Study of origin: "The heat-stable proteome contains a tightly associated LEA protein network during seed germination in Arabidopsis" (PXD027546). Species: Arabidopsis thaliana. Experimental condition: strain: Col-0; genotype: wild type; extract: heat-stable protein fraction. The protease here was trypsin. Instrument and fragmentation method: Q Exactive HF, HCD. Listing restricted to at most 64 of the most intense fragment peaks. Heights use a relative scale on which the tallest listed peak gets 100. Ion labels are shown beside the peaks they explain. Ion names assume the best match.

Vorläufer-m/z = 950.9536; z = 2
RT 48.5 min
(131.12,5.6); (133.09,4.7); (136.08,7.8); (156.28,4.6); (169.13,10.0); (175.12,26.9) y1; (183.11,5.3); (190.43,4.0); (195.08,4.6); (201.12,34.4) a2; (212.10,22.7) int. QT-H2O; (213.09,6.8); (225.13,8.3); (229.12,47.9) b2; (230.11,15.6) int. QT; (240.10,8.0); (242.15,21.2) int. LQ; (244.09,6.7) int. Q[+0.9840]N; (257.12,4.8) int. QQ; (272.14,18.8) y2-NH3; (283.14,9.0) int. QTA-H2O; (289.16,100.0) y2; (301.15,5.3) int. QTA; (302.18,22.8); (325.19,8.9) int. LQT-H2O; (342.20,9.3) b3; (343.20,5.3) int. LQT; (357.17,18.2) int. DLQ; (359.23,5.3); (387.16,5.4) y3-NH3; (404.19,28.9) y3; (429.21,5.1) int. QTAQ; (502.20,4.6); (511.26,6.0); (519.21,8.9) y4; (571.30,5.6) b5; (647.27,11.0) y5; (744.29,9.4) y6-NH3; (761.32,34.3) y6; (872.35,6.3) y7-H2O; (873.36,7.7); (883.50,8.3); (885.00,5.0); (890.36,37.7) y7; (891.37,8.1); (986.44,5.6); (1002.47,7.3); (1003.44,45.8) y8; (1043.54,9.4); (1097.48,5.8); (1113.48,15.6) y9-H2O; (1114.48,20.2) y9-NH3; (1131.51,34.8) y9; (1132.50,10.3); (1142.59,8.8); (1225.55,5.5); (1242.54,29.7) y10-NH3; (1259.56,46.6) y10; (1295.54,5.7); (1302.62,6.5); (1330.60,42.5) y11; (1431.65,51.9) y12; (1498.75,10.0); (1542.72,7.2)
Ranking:
1) IDLQTAQQLQ[+0.9840]NQDDNR (confident)
Mods: deamidation on Q10
Elemental formula: C76H125N25O32
Precursor error: +0.2 ppm
Observed mass: 1899.893 Da
Stretches of unproven order: I1-D2